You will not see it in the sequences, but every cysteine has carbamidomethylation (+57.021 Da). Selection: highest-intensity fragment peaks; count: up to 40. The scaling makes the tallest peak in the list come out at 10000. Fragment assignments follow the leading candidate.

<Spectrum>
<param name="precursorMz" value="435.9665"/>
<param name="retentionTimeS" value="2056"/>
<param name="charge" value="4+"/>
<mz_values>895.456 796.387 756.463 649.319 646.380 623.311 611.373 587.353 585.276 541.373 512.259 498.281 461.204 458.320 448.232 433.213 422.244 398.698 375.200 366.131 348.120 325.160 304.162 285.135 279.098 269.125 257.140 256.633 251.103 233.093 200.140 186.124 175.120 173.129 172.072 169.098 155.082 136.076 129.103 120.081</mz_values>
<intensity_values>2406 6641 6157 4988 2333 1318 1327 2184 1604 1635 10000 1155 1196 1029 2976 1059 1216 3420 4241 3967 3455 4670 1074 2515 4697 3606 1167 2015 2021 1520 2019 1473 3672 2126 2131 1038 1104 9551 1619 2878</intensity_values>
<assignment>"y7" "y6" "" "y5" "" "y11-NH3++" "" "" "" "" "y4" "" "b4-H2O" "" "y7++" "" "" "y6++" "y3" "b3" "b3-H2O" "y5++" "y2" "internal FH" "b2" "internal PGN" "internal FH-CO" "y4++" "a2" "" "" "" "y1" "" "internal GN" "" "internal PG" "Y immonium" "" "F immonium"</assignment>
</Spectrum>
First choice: YDSLPGNVVFHHAER
Confidence in the match: 0.99
Close rivals: none
Modified residues: none
Molecular formula: C78H113N23O23
Precursor error: -0.6 ppm
Share of listed intensity explained: 74%
Bond coverage: 9 of 14
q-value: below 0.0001
From protein: Uncharacterized protein (FUG_LOCUS323951, A0A2H3G3C3)
Position in protein: 114-128
Organism: Gibberella zeae
Stretches of unproven order: Y1-D2, L4-V8

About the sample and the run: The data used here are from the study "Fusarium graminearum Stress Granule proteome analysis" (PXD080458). The biological source of the sample is Fusarium graminearum. Sample conditions: extract: stress granule-enriched fraction. Protein cleavage by trypsin. Data were collected on Q Exactive.